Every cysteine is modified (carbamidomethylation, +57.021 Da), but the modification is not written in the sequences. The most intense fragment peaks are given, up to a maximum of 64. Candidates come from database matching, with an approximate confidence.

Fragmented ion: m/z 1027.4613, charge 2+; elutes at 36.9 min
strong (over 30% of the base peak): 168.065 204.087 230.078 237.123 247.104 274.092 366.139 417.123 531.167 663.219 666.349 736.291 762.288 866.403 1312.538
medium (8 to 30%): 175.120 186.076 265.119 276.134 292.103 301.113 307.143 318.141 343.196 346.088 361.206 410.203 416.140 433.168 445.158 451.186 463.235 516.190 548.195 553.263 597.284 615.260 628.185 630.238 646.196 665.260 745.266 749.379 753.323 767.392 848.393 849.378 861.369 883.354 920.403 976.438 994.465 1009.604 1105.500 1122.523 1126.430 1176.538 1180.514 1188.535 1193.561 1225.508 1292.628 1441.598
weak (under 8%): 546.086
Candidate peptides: {"QFYDQALQQAVVDDDANN": "99%"}
Molecular formula: C87H128N24O34
Share of listed intensity explained: 46%
Bonds covered: 12 of 17
Protein: CD81 antigen (CD81, P60033)
Organism: Homo sapiens
Termini: one end was not made by the enzyme
Residues the ladder does not order: Q1-F2, Y3-A6
What each peak is:
y2 247.104
y3 318.141
y4 433.168
y5 548.195
y6 663.219
y7 762.288
b2 276.134
b6 753.323
b7 866.403
b8 994.465
b9 1122.523
b10 1193.561
b11 1292.628
y2-NH3 230.078
y3-NH3 301.113
y4-NH3 416.140
y5-NH3 531.167
y6-NH3 646.196
y7-NH3 745.266
b5-NH3 665.260
b6-NH3 736.291
b7-H2O 848.393
b7-NH3 849.378
b9-NH3 1105.500
b10-NH3 1176.538
internal-DDD 346.088
internal-DDDA 417.123
internal-VDDD 445.158

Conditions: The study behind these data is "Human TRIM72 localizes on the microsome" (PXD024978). This sample is of Homo sapiens origin. The sample: strain: HEK293T; material: TRIM72-bound microvesicle fraction (size exclusion chromatography); genotype: overexpression of 2xStrep-tagged human TRIM72; time: 48 h after transfection; extract: streptactin affinity purification and size exclusion fraction, FASP digest. For digestion, trypsin was used. MS/MS on Q Exactive, fragmentation by HCD.